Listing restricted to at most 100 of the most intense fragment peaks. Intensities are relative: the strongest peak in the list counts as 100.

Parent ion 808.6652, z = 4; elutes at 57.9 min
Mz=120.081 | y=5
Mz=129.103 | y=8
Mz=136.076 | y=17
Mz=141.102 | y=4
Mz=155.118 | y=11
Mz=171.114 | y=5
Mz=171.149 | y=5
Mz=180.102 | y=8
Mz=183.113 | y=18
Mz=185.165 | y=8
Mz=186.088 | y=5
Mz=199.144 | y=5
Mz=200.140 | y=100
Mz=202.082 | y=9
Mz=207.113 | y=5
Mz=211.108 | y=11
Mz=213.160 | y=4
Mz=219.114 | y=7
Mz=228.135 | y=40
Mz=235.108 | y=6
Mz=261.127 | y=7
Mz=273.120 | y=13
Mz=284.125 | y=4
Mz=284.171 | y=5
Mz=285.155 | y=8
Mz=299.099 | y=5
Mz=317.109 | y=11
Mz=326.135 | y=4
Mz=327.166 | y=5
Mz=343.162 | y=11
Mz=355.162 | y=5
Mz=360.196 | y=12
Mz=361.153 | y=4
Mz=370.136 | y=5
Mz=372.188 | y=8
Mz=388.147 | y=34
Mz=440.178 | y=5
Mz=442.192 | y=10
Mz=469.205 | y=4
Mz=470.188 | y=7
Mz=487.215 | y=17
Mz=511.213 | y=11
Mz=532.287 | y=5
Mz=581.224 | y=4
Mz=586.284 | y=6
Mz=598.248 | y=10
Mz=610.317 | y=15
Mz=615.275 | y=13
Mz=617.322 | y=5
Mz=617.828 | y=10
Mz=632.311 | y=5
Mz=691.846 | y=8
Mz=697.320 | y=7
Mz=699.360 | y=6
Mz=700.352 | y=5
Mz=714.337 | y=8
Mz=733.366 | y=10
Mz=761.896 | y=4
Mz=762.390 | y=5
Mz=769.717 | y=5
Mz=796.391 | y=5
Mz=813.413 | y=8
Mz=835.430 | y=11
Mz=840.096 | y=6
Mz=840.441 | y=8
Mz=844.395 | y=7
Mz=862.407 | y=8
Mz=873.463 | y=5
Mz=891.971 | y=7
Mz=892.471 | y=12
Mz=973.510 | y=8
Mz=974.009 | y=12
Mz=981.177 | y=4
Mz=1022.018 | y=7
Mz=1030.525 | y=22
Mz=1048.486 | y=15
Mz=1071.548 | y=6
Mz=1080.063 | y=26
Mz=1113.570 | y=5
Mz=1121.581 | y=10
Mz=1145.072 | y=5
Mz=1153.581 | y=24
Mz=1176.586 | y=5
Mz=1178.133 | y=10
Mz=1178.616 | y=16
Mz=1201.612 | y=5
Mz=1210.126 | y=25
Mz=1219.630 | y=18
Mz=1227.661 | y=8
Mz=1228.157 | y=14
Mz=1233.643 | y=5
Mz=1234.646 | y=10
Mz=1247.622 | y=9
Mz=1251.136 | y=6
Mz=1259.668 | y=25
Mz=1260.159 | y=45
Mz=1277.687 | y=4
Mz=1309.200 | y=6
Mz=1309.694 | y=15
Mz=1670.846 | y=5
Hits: {"NLDSNAVVIM[Oxidation]VNYIFFKAKWETSFNHK": 0.99}
Modified residues: oxidation on M10; Calculated mass: 3230.6223 Da; Backbone bonds with an ion: 19 of 26; Protein: Plasma serine protease inhibitor (SERPINA5, P05154); Protein positions: 190-216; Protein's organism: Homo sapiens; Order not fixed by the main ion series: N1-L2, S4-A6, F16-K17, S23-N25, H26-K27
What each peak is:
200.140,a2
1260.159,y20++ isotope
228.135,b2
388.147,int(DSNA)
1080.063,y17++
1259.668,y20++
1210.126,y19++
1153.581,y18++
1030.525,y16++
136.076,imm. Y
1309.694,y21++ isotope
1048.486,y8
1228.157,y20-CH4SO++ isotope
273.120,int(SNA)
615.275,b6
360.196,int(VIM[Oxidation])
974.009,y15++ isotope
892.471,y14++ isotope
835.430,y13++
211.108,b2-NH3
317.109,int(DSN)
343.162,b3
733.366,y6
1121.581,y18-CH4SO++
598.248,b6-NH3
1247.622,y10
202.082,int(SN)
973.510,y15++
862.407,y7
372.188,int(SNAV)
813.413,b8
714.337,b7
129.103,y1-H2O
1227.661,y20-CH4SO++
285.155,int(NAV)
185.165,int(VI-CO)
891.971,y14++
697.320,b7-NH3
261.127,int(IM[Oxidation])
1022.018,y16-NH3++
844.395,y7-H2O
1251.136,y20-NH3++
1071.548,y17-NH3++
235.108,int(SF)
1309.200,y21++
840.096,y20+++
120.081,imm. F
1145.072,y18-NH3++
796.391,b8-NH3
632.311,y5
207.113,int(SF-CO)
186.088,int(NA)
171.114,int(AV)
1176.586,y9
284.171,y2
199.144,int(VV)
299.099,int(DSN-H2O)
171.149,int(VV-CO)
1201.612,y19-NH3++
761.896,y12++
361.153,int(M[Oxidation]VN)
213.160,int(VI)
326.135,b3-NH3

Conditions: Organism of origin: Homo sapiens. Digested with trypsin. Fragmented by HCD.